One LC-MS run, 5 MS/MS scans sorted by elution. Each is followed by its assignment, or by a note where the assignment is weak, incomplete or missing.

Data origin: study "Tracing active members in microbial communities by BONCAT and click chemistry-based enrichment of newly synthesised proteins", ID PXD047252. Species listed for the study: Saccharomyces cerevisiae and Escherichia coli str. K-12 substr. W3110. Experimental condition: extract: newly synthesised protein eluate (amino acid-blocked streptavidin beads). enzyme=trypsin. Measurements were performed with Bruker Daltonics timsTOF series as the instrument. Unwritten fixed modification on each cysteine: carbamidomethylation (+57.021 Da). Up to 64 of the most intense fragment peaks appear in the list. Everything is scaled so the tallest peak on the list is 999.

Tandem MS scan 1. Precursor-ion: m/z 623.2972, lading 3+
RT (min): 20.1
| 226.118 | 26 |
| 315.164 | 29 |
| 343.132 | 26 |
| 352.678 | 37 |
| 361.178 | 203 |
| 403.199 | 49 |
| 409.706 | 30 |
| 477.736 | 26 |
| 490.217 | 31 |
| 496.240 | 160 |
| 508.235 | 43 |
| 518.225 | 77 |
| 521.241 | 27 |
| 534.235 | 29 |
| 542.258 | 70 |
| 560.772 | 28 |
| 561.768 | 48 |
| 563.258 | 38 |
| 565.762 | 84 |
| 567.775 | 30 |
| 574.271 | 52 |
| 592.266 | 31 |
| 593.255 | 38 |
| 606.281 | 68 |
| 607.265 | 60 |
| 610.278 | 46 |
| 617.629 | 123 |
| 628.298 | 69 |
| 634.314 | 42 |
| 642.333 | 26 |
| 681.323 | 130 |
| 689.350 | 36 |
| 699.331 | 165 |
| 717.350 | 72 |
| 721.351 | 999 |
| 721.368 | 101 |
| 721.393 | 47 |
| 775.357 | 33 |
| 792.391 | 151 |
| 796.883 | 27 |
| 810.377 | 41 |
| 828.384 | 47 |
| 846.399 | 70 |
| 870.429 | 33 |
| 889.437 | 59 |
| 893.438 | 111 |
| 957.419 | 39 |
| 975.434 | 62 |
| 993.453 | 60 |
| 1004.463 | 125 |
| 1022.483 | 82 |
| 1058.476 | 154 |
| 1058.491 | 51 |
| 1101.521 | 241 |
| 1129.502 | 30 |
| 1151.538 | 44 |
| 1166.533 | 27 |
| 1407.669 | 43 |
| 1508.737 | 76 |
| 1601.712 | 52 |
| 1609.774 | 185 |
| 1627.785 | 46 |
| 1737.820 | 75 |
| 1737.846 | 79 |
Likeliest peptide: EETGKT[Dehydrated]AFETAPQYEGK
Conf.: tentative
Could also be: EET[Dehydrated]GKTAFETAPQYEGK, speculative; E[Dehydrated]ETGKTAFETAPQYEGK, speculative; EE[Dehydrated]TGKTAFETAPQYEGK, speculative
Marked peaks, assuming the first:
| 226.118 | 26 | int PQ
| 315.164 | 29 | y3-H2O
| 343.132 | 26 | ?
| 352.678 | 37 | ?
| 361.178 | 203 | y6 2+
| 403.199 | 49 | ?
| 409.706 | 30 | ?
| 477.736 | 26 | ?
| 490.217 | 31 | ?
| 496.240 | 160 | y4
| 508.235 | 43 | ?
| 518.225 | 77 | int PQYE
| 521.241 | 27 | ?
| 534.235 | 29 | ?
| 542.258 | 70 | ?
| 560.772 | 28 | ?
| 561.768 | 48 | ?
| 563.258 | 38 | ?
| 565.762 | 84 | b11-NH3 2+
| 567.775 | 30 | ?
| 574.271 | 52 | b11 2+
| 592.266 | 31 | ?
| 593.255 | 38 | ?
| 606.281 | 68 | y5-H2O
| 607.265 | 60 | y5-NH3
| 610.278 | 46 | b6-H2O
| 617.629 | 123 | p-NH3 3+
| 628.298 | 69 | b6
| 634.314 | 42 | ?
| 642.333 | 26 | ?
| 681.323 | 130 | b7-H2O
| 689.350 | 36 | ?
| 699.331 | 165 | b7
| 717.350 | 72 | y13-H2O 2+
| 721.351 | 999 | y6
| 721.368 | 101 | ?
| 721.393 | 47 | ?
| 775.357 | 33 | y7-NH3
| 792.391 | 151 | y7
| 796.883 | 27 | y15-NH3 2+
| 810.377 | 41 | ?
| 828.384 | 47 | b8-H2O
| 846.399 | 70 | b8
| 870.429 | 33 | ?
| 889.437 | 59 | ?
| 893.438 | 111 | y8
| 957.419 | 39 | b9-H2O
| 975.434 | 62 | b9
| 993.453 | 60 | ?
| 1004.463 | 125 | y9-H2O
| 1022.483 | 82 | y9
| 1058.476 | 154 | b10-H2O
| 1058.491 | 51 | ?
| 1101.521 | 241 | ?
| 1129.502 | 30 | b11-H2O
| 1151.538 | 44 | y10-H2O
| 1166.533 | 27 | ?
| 1407.669 | 43 | ?
| 1508.737 | 76 | y14
| 1601.712 | 52 | ?
| 1609.774 | 185 | y15
| 1627.785 | 46 | ?
| 1737.820 | 75 | ?
| 1737.846 | 79 | ?

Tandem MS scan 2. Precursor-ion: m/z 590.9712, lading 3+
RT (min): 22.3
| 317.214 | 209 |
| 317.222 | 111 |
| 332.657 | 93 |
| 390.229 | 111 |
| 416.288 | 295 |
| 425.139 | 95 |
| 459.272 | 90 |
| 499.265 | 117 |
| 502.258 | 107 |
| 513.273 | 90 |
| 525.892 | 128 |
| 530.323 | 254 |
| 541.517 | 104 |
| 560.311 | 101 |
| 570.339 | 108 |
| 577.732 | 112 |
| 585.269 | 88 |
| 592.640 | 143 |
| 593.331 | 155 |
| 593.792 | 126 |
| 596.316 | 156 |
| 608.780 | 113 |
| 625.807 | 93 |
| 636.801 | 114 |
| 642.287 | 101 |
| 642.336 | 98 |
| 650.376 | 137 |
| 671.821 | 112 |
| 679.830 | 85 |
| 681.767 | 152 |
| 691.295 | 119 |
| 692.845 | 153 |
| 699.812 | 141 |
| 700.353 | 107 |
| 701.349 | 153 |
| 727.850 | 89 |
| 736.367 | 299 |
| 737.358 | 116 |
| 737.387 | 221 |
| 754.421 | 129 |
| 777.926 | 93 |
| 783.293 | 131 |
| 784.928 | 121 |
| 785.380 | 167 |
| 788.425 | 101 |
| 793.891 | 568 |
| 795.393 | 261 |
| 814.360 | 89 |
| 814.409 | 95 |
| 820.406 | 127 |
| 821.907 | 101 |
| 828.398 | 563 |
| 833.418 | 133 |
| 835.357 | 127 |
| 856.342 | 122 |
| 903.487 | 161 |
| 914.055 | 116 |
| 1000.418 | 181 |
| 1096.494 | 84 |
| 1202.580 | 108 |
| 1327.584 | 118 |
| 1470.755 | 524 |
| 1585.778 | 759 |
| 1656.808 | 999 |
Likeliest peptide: LADLRGQN[Deamidated]EDQNVGIK
Conf.: tentative
Could also be: LADLRGQNEDQN[Deamidated]VGIK, speculative; LADLRGQNEDQ[Deamidated]NVGIK, speculative
Marked peaks, assuming the first:
| 317.214 | 209 | ?
| 317.222 | 111 | y3
| 332.657 | 93 | ?
| 390.229 | 111 | ?
| 416.288 | 295 | y4
| 425.139 | 95 | ?
| 459.272 | 90 | ?
| 499.265 | 117 | ?
| 502.258 | 107 | ?
| 513.273 | 90 | ?
| 525.892 | 128 | ?
| 530.323 | 254 | y5
| 541.517 | 104 | ?
| 560.311 | 101 | ?
| 570.339 | 108 | ?
| 577.732 | 112 | ?
| 585.269 | 88 | ?
| 592.640 | 143 | ?
| 593.331 | 155 | ?
| 593.792 | 126 | ?
| 596.316 | 156 | ?
| 608.780 | 113 | ?
| 625.807 | 93 | ?
| 636.801 | 114 | ?
| 642.287 | 101 | ?
| 642.336 | 98 | ?
| 650.376 | 137 | ?
| 671.821 | 112 | ?
| 679.830 | 85 | y12 2+
| 681.767 | 152 | ?
| 691.295 | 119 | ?
| 692.845 | 153 | ?
| 699.812 | 141 | ?
| 700.353 | 107 | ?
| 701.349 | 153 | ?
| 727.850 | 89 | b13 2+
| 736.367 | 299 | y13 2+
| 737.358 | 116 | ?
| 737.387 | 221 | b7-NH3
| 754.421 | 129 | b7
| 777.926 | 93 | ?
| 783.293 | 131 | ?
| 784.928 | 121 | ?
| 785.380 | 167 | y14-NH3 2+
| 788.425 | 101 | ?
| 793.891 | 568 | y14 2+
| 795.393 | 261 | ?
| 814.360 | 89 | ?
| 814.409 | 95 | ?
| 820.406 | 127 | y15-H2O 2+
| 821.907 | 101 | ?
| 828.398 | 563 | ?
| 833.418 | 133 | ?
| 835.357 | 127 | ?
| 856.342 | 122 | ?
| 903.487 | 161 | ?
| 914.055 | 116 | ?
| 1000.418 | 181 | ?
| 1096.494 | 84 | b10-NH3
| 1202.580 | 108 | y11
| 1327.584 | 118 | ?
| 1470.755 | 524 | ?
| 1585.778 | 759 | ?
| 1656.808 | 999 | ?

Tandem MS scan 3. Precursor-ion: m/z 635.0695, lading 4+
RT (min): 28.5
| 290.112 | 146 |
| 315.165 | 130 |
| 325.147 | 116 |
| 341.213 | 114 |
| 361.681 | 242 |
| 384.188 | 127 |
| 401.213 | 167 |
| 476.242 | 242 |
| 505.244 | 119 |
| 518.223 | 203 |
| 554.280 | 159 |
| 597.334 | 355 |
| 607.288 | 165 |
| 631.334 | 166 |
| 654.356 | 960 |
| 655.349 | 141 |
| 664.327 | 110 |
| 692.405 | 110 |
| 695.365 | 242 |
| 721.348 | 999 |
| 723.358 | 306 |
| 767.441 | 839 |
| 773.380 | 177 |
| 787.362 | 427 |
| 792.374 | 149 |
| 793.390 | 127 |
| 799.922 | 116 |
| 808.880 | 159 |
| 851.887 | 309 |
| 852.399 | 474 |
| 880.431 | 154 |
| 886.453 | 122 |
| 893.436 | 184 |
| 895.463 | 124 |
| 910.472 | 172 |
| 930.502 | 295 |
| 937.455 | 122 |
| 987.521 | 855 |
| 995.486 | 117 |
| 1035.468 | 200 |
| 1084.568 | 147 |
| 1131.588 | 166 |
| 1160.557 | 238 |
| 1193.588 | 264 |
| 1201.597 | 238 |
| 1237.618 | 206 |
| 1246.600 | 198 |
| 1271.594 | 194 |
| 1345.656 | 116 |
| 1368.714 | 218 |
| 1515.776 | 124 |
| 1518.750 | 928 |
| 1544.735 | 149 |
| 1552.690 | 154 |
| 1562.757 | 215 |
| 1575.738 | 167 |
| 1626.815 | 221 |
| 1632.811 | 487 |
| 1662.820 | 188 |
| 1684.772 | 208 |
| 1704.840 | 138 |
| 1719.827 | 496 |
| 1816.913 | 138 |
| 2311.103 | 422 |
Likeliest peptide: LLT[Dehydrated]WREETGKTAFETAPQYEGK
Conf.: speculative
Could also be: LLTWRE[Dehydrated]ETGKTAFETAPQYEGK, speculative; LLTWREE[Dehydrated]TGKTAFETAPQYEGK, speculative
Marked peaks, assuming the first:
| 290.112 | 146 | ?
| 315.165 | 130 | y3-H2O
| 325.147 | 116 | ?
| 341.213 | 114 | ?
| 361.681 | 242 | ?
| 384.188 | 127 | ?
| 401.213 | 167 | ?
| 476.242 | 242 | ?
| 505.244 | 119 | ?
| 518.223 | 203 | ?
| 554.280 | 159 | ?
| 597.334 | 355 | ?
| 607.288 | 165 | ?
| 631.334 | 166 | ?
| 654.356 | 960 | ?
| 655.349 | 141 | ?
| 664.327 | 110 | ?
| 692.405 | 110 | ?
| 695.365 | 242 | ?
| 721.348 | 999 | y6
| 723.358 | 306 | ?
| 767.441 | 839 | ?
| 773.380 | 177 | ?
| 787.362 | 427 | ?
| 792.374 | 149 | y7
| 793.390 | 127 | ?
| 799.922 | 116 | ?
| 808.880 | 159 | ?
| 851.887 | 309 | ?
| 852.399 | 474 | ?
| 880.431 | 154 | ?
| 886.453 | 122 | ?
| 893.436 | 184 | y8
| 895.463 | 124 | ?
| 910.472 | 172 | b7
| 930.502 | 295 | ?
| 937.455 | 122 | ?
| 987.521 | 855 | ?
| 995.486 | 117 | ?
| 1035.468 | 200 | ?
| 1084.568 | 147 | ?
| 1131.588 | 166 | ?
| 1160.557 | 238 | ?
| 1193.588 | 264 | ?
| 1201.597 | 238 | ?
| 1237.618 | 206 | ?
| 1246.600 | 198 | ?
| 1271.594 | 194 | ?
| 1345.656 | 116 | ?
| 1368.714 | 218 | b12
| 1515.776 | 124 | b13
| 1518.750 | 928 | ?
| 1544.735 | 149 | ?
| 1552.690 | 154 | ?
| 1562.757 | 215 | ?
| 1575.738 | 167 | ?
| 1626.815 | 221 | b14-H2O
| 1632.811 | 487 | ?
| 1662.820 | 188 | ?
| 1684.772 | 208 | ?
| 1704.840 | 138 | ?
| 1719.827 | 496 | ?
| 1816.913 | 138 | b16
| 2311.103 | 422 | y20

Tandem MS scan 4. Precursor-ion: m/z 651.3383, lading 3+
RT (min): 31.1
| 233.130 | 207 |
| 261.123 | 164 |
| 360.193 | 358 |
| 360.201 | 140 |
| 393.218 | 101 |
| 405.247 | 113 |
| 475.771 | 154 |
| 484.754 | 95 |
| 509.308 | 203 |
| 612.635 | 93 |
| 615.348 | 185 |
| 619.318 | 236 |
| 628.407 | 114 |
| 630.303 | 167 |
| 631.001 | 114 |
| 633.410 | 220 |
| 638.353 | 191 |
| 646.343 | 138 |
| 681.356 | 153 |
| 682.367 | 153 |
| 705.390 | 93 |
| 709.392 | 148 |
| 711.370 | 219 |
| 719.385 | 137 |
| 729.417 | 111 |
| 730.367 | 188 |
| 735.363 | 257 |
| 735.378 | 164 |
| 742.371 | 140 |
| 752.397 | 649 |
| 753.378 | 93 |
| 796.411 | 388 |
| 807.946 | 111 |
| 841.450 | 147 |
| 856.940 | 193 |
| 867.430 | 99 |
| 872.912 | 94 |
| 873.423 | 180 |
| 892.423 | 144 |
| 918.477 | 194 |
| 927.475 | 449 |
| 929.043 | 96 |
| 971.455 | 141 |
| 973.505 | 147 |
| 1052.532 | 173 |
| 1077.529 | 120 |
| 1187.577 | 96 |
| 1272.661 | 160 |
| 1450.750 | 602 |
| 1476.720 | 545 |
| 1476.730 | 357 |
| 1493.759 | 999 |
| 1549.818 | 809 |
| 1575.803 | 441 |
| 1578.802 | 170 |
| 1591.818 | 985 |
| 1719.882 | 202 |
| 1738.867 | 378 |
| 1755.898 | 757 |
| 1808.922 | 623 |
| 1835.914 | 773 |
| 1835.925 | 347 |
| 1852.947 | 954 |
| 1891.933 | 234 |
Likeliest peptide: VPYVGVDKDNLAEFSK[Carbamyl]K
Conf.: fair
Could also be: none
Marked peaks:
| 233.130 | 207 | int PY-CO
| 261.123 | 164 | int PY
| 360.193 | 358 | b3
| 360.201 | 140 | ?
| 393.218 | 101 | ?
| 405.247 | 113 | y3
| 475.771 | 154 | ?
| 484.754 | 95 | ?
| 509.308 | 203 | ?
| 612.635 | 93 | ?
| 615.348 | 185 | b6
| 619.318 | 236 | ?
| 628.407 | 114 | ?
| 630.303 | 167 | ?
| 631.001 | 114 | ?
| 633.410 | 220 | ?
| 638.353 | 191 | ?
| 646.343 | 138 | ?
| 681.356 | 153 | y5
| 682.367 | 153 | ?
| 705.390 | 93 | ?
| 709.392 | 148 | ?
| 711.370 | 219 | ?
| 719.385 | 137 | ?
| 729.417 | 111 | ?
| 730.367 | 188 | ?
| 735.363 | 257 | y6-NH3
| 735.378 | 164 | ?
| 742.371 | 140 | ?
| 752.397 | 649 | y6
| 753.378 | 93 | ?
| 796.411 | 388 | ?
| 807.946 | 111 | ?
| 841.450 | 147 | b8-NH3
| 856.940 | 193 | ?
| 867.430 | 99 | ?
| 872.912 | 94 | ?
| 873.423 | 180 | ?
| 892.423 | 144 | ?
| 918.477 | 194 | y16-NH3 2+
| 927.475 | 449 | ?
| 929.043 | 96 | ?
| 971.455 | 141 | ?
| 973.505 | 147 | b9
| 1052.532 | 173 | ?
| 1077.529 | 120 | y9-NH3
| 1187.577 | 96 | ?
| 1272.661 | 160 | ?
| 1450.750 | 602 | ?
| 1476.720 | 545 | ?
| 1476.730 | 357 | y13-NH3
| 1493.759 | 999 | y13
| 1549.818 | 809 | ?
| 1575.803 | 441 | y14-NH3
| 1578.802 | 170 | ?
| 1591.818 | 985 | ?
| 1719.882 | 202 | ?
| 1738.867 | 378 | y15-NH3
| 1755.898 | 757 | y15
| 1808.922 | 623 | ?
| 1835.914 | 773 | y16-NH3
| 1835.925 | 347 | ?
| 1852.947 | 954 | y16
| 1891.933 | 234 | ?

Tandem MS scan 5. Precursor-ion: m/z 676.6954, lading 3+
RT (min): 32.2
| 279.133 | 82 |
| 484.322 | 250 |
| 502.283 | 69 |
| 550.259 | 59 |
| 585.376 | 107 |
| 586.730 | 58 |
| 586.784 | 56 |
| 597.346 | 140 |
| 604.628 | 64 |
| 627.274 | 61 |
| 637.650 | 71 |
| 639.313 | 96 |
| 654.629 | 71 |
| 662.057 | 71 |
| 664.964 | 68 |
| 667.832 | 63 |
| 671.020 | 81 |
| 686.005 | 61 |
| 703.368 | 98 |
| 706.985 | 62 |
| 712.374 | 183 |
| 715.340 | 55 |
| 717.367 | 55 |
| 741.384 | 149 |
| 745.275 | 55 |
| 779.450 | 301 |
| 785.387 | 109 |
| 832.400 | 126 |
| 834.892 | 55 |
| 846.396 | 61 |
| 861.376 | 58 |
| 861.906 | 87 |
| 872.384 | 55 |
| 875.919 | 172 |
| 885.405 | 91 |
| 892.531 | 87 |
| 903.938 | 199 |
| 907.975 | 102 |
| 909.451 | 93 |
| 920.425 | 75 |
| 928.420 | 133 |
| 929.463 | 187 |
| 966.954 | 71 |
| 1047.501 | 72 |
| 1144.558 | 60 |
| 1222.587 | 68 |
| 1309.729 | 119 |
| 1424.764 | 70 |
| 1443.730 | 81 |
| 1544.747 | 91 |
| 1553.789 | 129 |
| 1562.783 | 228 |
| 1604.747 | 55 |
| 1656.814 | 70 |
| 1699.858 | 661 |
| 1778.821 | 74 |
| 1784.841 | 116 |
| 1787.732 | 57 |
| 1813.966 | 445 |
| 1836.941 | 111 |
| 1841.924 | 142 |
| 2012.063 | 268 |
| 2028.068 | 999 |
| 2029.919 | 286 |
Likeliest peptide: SKIFEDN[Deamidated]SLTIGHTPLVR
Conf.: fair
Could also be: none
Marked peaks:
| 279.133 | 82 | ?
| 484.322 | 250 | y4
| 502.283 | 69 | ?
| 550.259 | 59 | ?
| 585.376 | 107 | y5
| 586.730 | 58 | ?
| 586.784 | 56 | ?
| 597.346 | 140 | y11 2+
| 604.628 | 64 | ?
| 627.274 | 61 | ?
| 637.650 | 71 | ?
| 639.313 | 96 | ?
| 654.629 | 71 | ?
| 662.057 | 71 | ?
| 664.964 | 68 | ?
| 667.832 | 63 | ?
| 671.020 | 81 | p-NH3 3+
| 686.005 | 61 | ?
| 703.368 | 98 | y13-H2O 2+
| 706.985 | 62 | ?
| 712.374 | 183 | y13 2+
| 715.340 | 55 | ?
| 717.367 | 55 | ?
| 741.384 | 149 | ?
| 745.275 | 55 | ?
| 779.450 | 301 | y7
| 785.387 | 109 | ?
| 832.400 | 126 | ?
| 834.892 | 55 | ?
| 846.396 | 61 | ?
| 861.376 | 58 | ?
| 861.906 | 87 | ?
| 872.384 | 55 | ?
| 875.919 | 172 | ?
| 885.405 | 91 | ?
| 892.531 | 87 | y8
| 903.938 | 199 | ?
| 907.975 | 102 | ?
| 909.451 | 93 | ?
| 920.425 | 75 | ?
| 928.420 | 133 | ?
| 929.463 | 187 | ?
| 966.954 | 71 | ?
| 1047.501 | 72 | ?
| 1144.558 | 60 | ?
| 1222.587 | 68 | ?
| 1309.729 | 119 | ?
| 1424.764 | 70 | ?
| 1443.730 | 81 | b13
| 1544.747 | 91 | b14
| 1553.789 | 129 | ?
| 1562.783 | 228 | ?
| 1604.747 | 55 | ?
| 1656.814 | 70 | ?
| 1699.858 | 661 | y15
| 1778.821 | 74 | ?
| 1784.841 | 116 | ?
| 1787.732 | 57 | ?
| 1813.966 | 445 | ?
| 1836.941 | 111 | b17-NH3
| 1841.924 | 142 | ?
| 2012.063 | 268 | ?
| 2028.068 | 999 | p
| 2029.919 | 286 | ?